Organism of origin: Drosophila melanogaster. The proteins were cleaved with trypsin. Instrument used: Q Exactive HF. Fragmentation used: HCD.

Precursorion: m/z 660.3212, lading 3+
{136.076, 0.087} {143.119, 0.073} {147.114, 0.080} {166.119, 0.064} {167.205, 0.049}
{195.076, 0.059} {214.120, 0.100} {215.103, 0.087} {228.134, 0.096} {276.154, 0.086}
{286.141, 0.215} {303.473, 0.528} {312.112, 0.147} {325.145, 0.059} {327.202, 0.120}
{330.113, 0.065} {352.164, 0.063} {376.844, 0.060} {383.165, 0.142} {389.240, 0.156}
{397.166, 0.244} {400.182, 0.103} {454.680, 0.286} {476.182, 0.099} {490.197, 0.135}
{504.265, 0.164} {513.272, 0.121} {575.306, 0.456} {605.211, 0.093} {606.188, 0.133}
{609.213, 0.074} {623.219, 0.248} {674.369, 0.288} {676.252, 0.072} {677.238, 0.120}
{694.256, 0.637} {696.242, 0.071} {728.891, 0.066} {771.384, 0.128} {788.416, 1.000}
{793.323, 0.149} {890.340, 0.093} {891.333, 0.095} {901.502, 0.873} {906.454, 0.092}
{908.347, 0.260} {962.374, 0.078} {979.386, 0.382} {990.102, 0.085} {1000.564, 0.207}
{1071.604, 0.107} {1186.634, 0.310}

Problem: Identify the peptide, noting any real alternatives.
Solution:
1) QM(+15.99)AEM(+15.99)AVDAVLNVADIEK (99%)

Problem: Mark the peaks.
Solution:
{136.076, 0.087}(?) {143.119, 0.073}(?) {147.114, 0.080}(y1) {166.119, 0.064}(?) {167.205, 0.049}(?)
{195.076, 0.059}(?) {214.120, 0.100}(int NV) {215.103, 0.087}(int VD) {228.134, 0.096}(int LN) {276.154, 0.086}(y2)
{286.141, 0.215}(int AVD) {303.473, 0.528}(?) {312.112, 0.147}(?) {325.145, 0.059}(?) {327.202, 0.120}(int VLN)
{330.113, 0.065}(b3-NH3) {352.164, 0.063}(?) {376.844, 0.060}(?) {383.165, 0.142}(?) {389.240, 0.156}(y3)
{397.166, 0.244}(?) {400.182, 0.103}(int NVAD) {454.680, 0.286}(?) {476.182, 0.099}(b4) {490.197, 0.135}(?)
{504.265, 0.164}(y4) {513.272, 0.121}(?) {575.306, 0.456}(y5) {605.211, 0.093}(b5-H2O) {606.188, 0.133}(b5-NH3)
{609.213, 0.074}(?) {623.219, 0.248}(b5) {674.369, 0.288}(y6) {676.252, 0.072}(b6-H2O) {677.238, 0.120}(b6-NH3)
{694.256, 0.637}(b6) {696.242, 0.071}(?) {728.891, 0.066}(?) {771.384, 0.128}(y7-NH3) {788.416, 1.000}(y7)
{793.323, 0.149}(b7) {890.340, 0.093}(b8-H2O) {891.333, 0.095}(b8-NH3) {901.502, 0.873}(y8) {906.454, 0.092}(?)
{908.347, 0.260}(b8) {962.374, 0.078}(b9-NH3) {979.386, 0.382}(b9) {990.102, 0.085}(?) {1000.564, 0.207}(y9)
{1071.604, 0.107}(y10) {1186.634, 0.310}(y11)